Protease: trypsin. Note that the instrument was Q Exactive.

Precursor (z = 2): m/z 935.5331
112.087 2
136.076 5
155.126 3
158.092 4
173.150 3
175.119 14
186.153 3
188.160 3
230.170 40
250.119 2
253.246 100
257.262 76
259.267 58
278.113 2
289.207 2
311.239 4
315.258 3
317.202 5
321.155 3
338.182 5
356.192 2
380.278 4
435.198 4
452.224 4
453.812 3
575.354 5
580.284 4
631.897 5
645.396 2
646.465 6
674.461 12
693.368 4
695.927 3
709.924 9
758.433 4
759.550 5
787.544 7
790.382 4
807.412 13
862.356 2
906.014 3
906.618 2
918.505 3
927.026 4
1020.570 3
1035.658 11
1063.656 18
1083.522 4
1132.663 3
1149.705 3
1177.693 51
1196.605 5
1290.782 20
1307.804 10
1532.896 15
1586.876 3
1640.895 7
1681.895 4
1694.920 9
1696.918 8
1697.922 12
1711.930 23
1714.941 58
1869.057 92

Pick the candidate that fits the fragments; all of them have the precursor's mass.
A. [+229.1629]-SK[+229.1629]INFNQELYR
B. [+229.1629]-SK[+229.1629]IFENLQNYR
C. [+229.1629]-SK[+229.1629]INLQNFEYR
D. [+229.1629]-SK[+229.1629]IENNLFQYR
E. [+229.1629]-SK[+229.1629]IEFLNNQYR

B. In terms of matched b and y ions, the counts are 9 for A, 16 for B, 8 for C, 8 for D and 12 for E.

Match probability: 99%
Fragment ions: 175.119: y1; 338.182: y2; 452.224: y3; 580.284: y4; 693.368: y5; 807.412: y6; 1083.522: y8; 1196.605: y9; 317.202: b1; 674.461: b2; 787.544: b3; 1063.656: b5; 1177.693: b6; 1290.782: b7; 709.924: b8++; 1532.896: b9; 158.092: y1-NH3; 321.155: y2-NH3; 435.198: y3-NH3; 790.382: y6-NH3; 758.433: b9-NH3++; 289.207: a1; 646.465: a2; 759.550: a3; 1035.658: a5; 1149.705: a6; 927.026: precursor-NH3++; 356.192: int(NLQ); 112.087: imm. R-NH3; 136.076: imm. Y; 230.170: whole tag